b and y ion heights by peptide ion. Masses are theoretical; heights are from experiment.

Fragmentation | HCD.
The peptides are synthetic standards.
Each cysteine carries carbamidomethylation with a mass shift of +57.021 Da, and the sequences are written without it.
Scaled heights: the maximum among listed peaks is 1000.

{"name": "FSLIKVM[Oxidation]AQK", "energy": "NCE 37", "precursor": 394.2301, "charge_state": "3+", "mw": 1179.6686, "mass": [147.113, 235.108, 275.171, 346.208, 360.707, 417.249, 493.244, 592.312, 720.407, 833.491], "height": [801, 343, 300, 640, 364, 153, 512, 1000, 776, 206], "label": ["y1", "b2", "y2", "y3", "y6++", "y7++", "y4", "y5", "y6", "y7"]}

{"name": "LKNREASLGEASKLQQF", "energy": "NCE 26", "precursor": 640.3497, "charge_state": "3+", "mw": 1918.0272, "mass": [166.086, 242.186, 294.145, 356.709, 400.225, 422.203, 456.767, 485.277, 504.261, 535.287, 549.799, 560.803, 585.317, 628.833, 639.838, 663.382, 692.881, 712.410, 749.423, 750.414, 782.410, 799.442, 813.452, 821.452, 839.431, 877.481, 903.479, 912.526, 950.494, 969.548, 1007.516, 1098.590], "height": [174, 27, 143, 41, 80, 24, 414, 151, 24, 23, 371, 17, 494, 74, 1000, 44, 64, 47, 121, 215, 23, 81, 332, 215, 134, 193, 26, 80, 58, 38, 207, 36], "label": ["y1", "b2", "y2", "b6++", "b7++", "y3", "b8++", "b9++", "y9++", "y4", "b10++", "y10++", "b11++", "b12++", "y12++", "y5", "b13++", "b6", "b14++", "y6", "y14++", "b7", "b15++", "y7", "y15++", "b16++", "y16++", "b8", "y8", "b9", "y9", "b10"]}

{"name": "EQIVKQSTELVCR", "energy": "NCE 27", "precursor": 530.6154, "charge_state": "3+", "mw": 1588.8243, "mass": [175.119, 217.613, 258.108, 274.155, 335.150, 371.193, 407.227, 434.218, 470.261, 496.745, 547.302, 560.793, 610.327, 666.869, 676.345, 726.414, 730.898, 777.392, 813.446, 864.424, 992.483, 1043.537, 1120.578], "height": [90, 87, 301, 129, 395, 61, 32, 890, 27, 32, 1000, 957, 671, 785, 873, 15, 34, 237, 10, 210, 218, 34, 39], "label": ["y1", "y3++", "b2", "y4++", "y2", "b3", "b7++", "y3", "b4", "y8++", "y4", "y9++", "y10++", "y11++", "y5", "b6", "y12++", "y6", "b7", "y7", "y8", "b9", "y9"]}

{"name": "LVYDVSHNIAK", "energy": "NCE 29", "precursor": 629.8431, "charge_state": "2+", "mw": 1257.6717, "mass": [147.113, 213.160, 218.150, 331.234, 335.188, 376.223, 384.722, 442.235, 445.277, 464.730, 491.250, 523.767, 573.301, 582.336, 590.318, 669.368, 768.436, 814.409, 883.463, 928.452, 1041.536, 1046.526, 1112.573, 1145.595], "height": [97, 407, 102, 18, 7, 21, 60, 53, 72, 18, 92, 707, 203, 91, 13, 318, 231, 11, 350, 77, 75, 1000, 71, 54], "label": ["y1", "b2", "y2", "y3", "y6++", "b3", "y7++", "y8++", "y4", "b8++", "b4", "y9++", "y10++", "y5", "b5", "y6", "y7", "b7", "y8", "b8", "b9", "y9", "b10", "y10"]}

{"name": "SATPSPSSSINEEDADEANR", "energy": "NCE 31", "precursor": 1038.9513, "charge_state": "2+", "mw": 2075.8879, "mass": [159.076, 175.119, 260.124, 289.162, 360.199, 444.209, 489.242, 541.262, 604.269, 675.306, 715.326, 768.824, 790.333, 802.358, 817.350, 860.866, 909.393, 919.375, 959.917, 1048.418, 1162.461, 1275.545, 1362.577, 1449.609, 1536.641, 1633.694, 1720.726, 1817.778], "height": [119, 52, 124, 57, 112, 26, 228, 9, 83, 276, 27, 11, 198, 11, 1000, 153, 763, 244, 208, 185, 565, 188, 240, 186, 130, 445, 116, 144], "label": ["b2", "y1", "b3", "y2", "y3", "b5", "y4", "b6", "y5", "y6", "b8", "y14++", "y7", "b9", "y15++", "y16++", "y17++", "y8", "y18++", "y9", "y10", "y11", "y12", "y13", "y14", "y15", "y16", "y17"]}